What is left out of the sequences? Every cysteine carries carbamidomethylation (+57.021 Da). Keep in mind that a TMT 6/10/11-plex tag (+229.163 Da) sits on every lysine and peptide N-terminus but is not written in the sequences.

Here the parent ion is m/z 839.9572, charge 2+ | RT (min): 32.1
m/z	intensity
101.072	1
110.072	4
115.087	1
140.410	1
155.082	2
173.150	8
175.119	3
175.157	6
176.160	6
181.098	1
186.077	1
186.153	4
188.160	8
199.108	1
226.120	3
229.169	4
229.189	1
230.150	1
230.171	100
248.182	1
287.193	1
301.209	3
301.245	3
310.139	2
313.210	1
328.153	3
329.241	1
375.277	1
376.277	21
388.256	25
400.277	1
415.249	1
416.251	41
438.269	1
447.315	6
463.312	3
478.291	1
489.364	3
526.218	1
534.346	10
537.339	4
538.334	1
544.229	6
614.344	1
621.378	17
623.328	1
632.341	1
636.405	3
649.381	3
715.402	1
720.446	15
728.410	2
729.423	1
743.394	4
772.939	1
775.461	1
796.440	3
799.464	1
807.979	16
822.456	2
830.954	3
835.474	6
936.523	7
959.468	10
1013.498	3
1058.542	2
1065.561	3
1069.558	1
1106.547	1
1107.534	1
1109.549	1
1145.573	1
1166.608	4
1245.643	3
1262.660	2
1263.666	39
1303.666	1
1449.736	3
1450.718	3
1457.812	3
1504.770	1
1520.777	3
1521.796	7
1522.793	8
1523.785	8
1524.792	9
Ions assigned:
230.171,intact tag
416.251,b1
1263.666,y10
388.256,a1
376.277,y1
621.378,y4
720.446,y5
534.346,y3
959.468,b6
936.523,y7
835.474,y6
544.229,int. PTETD
447.315,y2
1166.608,y9
743.394,b4
830.954,precursor-H2O²⁺
328.153,int. PTE
1065.561,y8
1058.542,b7
310.139,int. PTE-H2O
199.108,int. PT
715.402,a4
181.098,int. PT-H2O
623.328,y10-H2O²⁺
632.341,y10²⁺
1145.573,b8
Sequence: WPTETDVSSAK - very high
Mods: only the fixed ones
Share of listed intensity explained: 65%
Protein match: Microtubule-associated protein 4 (MAP4, P27816)
Residues: 322-332
Observed mass: 1677.900 Da
Order not fixed by the main ion series: none

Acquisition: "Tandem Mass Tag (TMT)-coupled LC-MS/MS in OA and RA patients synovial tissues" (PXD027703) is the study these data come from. Sample origin: Homo sapiens. Recorded for this sample: run type: fraction series; material: synovial tissue; mixed groups: rheumatoid arthritis pools and osteoarthritis pools; extract: high pH reversed-phase peptide fraction. The digestion used trypsin. Run on Q Exactive, fragmented with HCD.